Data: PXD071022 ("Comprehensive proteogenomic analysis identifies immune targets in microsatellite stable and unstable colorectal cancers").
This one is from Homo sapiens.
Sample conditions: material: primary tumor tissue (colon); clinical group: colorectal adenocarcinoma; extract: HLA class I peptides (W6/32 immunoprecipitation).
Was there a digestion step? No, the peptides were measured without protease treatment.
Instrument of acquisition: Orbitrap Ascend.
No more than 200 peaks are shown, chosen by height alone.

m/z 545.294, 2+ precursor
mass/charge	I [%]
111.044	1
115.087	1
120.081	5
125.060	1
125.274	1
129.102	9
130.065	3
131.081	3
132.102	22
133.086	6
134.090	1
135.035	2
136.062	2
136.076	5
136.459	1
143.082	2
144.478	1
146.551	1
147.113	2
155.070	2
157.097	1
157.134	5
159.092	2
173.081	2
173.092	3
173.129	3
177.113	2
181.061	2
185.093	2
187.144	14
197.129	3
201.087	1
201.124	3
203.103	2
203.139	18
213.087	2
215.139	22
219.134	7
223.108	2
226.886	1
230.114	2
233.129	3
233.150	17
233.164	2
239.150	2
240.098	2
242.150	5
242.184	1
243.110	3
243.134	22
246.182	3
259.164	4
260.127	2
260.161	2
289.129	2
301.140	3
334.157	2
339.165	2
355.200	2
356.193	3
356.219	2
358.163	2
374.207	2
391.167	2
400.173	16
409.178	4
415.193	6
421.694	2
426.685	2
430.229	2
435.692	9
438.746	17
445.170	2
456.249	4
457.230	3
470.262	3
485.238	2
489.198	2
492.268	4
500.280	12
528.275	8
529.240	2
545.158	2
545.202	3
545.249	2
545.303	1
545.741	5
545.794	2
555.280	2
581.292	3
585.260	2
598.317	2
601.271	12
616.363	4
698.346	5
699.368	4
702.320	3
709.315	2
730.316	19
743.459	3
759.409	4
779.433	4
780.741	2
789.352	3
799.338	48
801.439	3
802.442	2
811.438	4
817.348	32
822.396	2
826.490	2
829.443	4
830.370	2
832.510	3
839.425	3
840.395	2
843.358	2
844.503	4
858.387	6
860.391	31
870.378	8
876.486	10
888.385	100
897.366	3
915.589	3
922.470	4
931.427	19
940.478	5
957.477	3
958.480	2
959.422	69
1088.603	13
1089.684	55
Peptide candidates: {"IEINQTGTTL": "90%"}
Intensity explained: 13%
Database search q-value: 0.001
Source protein: RNA 3'-terminal phosphate cyclase-like protein (RCL1, Q9Y2P8)
Location: 64-73
Species: Homo sapiens
Precursor neutral mass: 1088.573 Da
Labelled peaks:
132.102 → y1
243.134 → b2
215.139 → a2
233.150 → y2
940.478 → b9-H2O
829.443 → y8-H2O
699.368 → b6
492.268 → y5
839.425 → b8-H2O
581.292 → b5-NH3
470.262 → b4
598.317 → b5
356.219 → b3
Probably co-isolated: REEWESAAL, charge 2, m/z 545.76; its peaks: y2 203.139, b3 415.193, b4 601.271, b5 730.316, b6 817.348, b7 888.385, b8 959.422